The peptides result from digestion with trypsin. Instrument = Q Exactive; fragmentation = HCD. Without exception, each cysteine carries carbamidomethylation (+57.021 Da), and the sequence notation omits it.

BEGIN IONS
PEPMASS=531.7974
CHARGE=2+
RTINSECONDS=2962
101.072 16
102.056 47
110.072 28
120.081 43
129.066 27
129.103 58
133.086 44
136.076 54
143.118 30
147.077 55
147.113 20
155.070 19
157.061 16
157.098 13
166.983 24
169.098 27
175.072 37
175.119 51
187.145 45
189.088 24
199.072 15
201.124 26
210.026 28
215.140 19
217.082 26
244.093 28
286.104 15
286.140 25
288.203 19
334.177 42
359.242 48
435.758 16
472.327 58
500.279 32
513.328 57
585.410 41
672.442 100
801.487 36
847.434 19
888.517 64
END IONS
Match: SSSESLLALR
Conf.: very high
PTMs: none | Elemental formula: C44H79N13O17 | Calculated mass: 1061.5717 Da | Intensity explained: 51% | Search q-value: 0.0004 | Measured neutral mass: 1061.580 Da | Residues whose order the peaks leave open: none
Assigned peaks: y1 (175.119), y2 (288.203), y3 (359.242), y4 (472.327), y5 (585.410), y6 (672.442), y7 (801.487), y8 (888.517), b2 (175.072), y8-H2O(2+) (435.758), b2-H2O (157.061), b3-H2O (244.093), a2 (147.077), int(SE-CO) (189.088), int(SE-H2O) (199.072), int(SL) (201.124), int(SE) (217.082), Imm-E (102.056)